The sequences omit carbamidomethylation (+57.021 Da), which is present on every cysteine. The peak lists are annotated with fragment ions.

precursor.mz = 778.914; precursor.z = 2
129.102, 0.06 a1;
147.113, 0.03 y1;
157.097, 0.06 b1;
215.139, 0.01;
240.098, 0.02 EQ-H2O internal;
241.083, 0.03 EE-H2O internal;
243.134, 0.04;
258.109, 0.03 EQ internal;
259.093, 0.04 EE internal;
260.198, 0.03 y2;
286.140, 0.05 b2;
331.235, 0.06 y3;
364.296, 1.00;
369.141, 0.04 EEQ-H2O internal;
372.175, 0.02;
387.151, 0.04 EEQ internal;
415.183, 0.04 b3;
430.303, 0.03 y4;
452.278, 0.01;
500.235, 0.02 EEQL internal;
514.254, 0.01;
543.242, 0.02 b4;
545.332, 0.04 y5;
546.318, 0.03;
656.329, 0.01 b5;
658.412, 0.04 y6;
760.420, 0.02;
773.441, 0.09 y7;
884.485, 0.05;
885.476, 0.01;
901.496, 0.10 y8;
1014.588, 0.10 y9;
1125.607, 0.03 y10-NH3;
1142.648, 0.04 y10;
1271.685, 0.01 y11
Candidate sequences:
1) (carb)-LEEQLQDLDVALK | 0.99
Calculated mass: 1555.8094 Da; Explained intensity: 47%; Neutral mass: 1555.813 Da; Stretches of unproven order: none

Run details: Sample organism: Homo sapiens. Conditions of this sample: strain: U2OS; treatment: hydroxyurea; time: 2 h; extract: His10-SUMO-2 conjugate purification (denaturing). Digestion: trypsin. Fragmentation by HCD.